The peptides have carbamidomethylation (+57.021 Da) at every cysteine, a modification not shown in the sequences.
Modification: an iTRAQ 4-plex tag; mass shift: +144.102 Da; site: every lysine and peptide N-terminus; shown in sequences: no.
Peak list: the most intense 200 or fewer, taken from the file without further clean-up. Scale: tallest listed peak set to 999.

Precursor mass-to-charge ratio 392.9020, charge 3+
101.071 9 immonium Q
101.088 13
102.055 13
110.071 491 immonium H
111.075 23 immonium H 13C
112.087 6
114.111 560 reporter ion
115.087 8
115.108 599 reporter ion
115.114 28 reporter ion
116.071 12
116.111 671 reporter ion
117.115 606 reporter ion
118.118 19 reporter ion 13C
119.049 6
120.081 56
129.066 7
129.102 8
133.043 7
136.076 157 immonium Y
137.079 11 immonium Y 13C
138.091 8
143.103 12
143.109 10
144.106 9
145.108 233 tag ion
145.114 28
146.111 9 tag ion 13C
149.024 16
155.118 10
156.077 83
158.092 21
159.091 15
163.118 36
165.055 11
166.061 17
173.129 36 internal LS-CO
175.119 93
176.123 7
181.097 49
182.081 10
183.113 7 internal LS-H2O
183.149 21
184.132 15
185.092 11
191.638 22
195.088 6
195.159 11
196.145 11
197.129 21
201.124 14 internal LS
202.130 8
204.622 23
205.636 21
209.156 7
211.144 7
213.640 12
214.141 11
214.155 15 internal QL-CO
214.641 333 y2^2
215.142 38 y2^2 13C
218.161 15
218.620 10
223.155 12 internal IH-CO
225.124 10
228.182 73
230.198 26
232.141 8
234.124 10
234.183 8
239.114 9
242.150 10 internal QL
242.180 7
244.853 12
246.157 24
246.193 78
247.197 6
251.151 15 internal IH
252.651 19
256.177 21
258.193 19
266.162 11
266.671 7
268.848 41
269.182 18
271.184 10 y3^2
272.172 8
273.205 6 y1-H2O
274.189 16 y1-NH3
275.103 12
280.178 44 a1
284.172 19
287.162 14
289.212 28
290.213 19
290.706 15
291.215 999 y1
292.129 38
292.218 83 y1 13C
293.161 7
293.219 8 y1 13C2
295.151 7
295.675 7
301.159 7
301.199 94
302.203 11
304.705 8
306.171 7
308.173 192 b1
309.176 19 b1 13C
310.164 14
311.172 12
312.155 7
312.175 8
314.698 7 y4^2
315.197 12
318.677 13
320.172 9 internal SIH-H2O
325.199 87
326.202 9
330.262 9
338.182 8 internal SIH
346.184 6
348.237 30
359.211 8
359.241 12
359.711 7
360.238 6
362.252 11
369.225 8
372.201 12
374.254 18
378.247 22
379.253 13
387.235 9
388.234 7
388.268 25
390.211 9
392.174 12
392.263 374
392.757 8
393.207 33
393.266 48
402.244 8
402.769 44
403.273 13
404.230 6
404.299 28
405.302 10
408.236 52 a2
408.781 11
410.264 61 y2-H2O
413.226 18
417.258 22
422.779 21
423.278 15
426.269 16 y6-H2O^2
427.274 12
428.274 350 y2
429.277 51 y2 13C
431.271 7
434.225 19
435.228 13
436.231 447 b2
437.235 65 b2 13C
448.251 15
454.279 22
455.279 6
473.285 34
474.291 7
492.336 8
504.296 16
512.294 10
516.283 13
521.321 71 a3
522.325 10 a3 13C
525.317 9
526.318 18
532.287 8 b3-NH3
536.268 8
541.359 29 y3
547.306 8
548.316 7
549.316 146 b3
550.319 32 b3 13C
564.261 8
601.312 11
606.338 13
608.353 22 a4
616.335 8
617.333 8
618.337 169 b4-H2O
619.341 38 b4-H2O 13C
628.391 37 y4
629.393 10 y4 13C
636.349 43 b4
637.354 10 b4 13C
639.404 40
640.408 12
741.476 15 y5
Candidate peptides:
  YQLSIHK - 0.99
Error: -5.5 ppm
Matched intensity: 71%
Order not fixed by the main ion series: none

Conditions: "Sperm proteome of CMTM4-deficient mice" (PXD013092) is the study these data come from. The biological source of the sample is Mus musculus. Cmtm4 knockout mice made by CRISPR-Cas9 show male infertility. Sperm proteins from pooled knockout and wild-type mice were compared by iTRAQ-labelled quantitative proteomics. Sample details: material: sperm; itraq mix: Cmtm4 knockout and wild type. Cleavage enzyme: trypsin. Analysis was carried out on Q Exactive.